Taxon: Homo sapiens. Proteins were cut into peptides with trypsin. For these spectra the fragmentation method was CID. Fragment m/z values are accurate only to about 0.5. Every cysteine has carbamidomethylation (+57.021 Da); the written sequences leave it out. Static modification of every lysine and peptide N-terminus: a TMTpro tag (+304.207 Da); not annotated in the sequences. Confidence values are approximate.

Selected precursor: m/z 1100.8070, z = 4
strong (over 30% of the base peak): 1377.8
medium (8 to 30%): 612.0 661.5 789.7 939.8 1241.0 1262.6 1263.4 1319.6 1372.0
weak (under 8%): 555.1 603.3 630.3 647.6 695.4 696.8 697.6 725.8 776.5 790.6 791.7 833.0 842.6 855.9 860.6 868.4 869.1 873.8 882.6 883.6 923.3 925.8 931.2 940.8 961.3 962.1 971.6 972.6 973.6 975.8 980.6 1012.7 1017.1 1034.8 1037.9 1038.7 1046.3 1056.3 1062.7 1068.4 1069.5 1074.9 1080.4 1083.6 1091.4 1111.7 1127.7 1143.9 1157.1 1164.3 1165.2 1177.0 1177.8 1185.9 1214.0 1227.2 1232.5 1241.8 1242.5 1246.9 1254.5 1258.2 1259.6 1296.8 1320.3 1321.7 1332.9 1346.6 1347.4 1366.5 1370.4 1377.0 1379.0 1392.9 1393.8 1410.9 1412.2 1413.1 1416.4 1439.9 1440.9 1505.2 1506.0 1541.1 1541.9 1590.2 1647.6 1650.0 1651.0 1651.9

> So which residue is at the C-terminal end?
R, that is, arginine.

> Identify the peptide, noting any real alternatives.
YINFEHNVAGQWNPVFMQPLPEEEIVIRDDQDPR (0.99)

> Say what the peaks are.
612.0 [b7++], 661.5 [b8++], 789.7 [b11++], 939.8 [b13++], 971.6 [b5], 972.6 [b5 isotope], 1164.3 [y19++], 1241.0 [b18++], 1262.6 [y21++], 1319.6 [y22++], 1412.2 [y23++]

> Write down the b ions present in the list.
b5, b7, b8, b11, b13 and b18.

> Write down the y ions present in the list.
y19, y21, y22 and y23.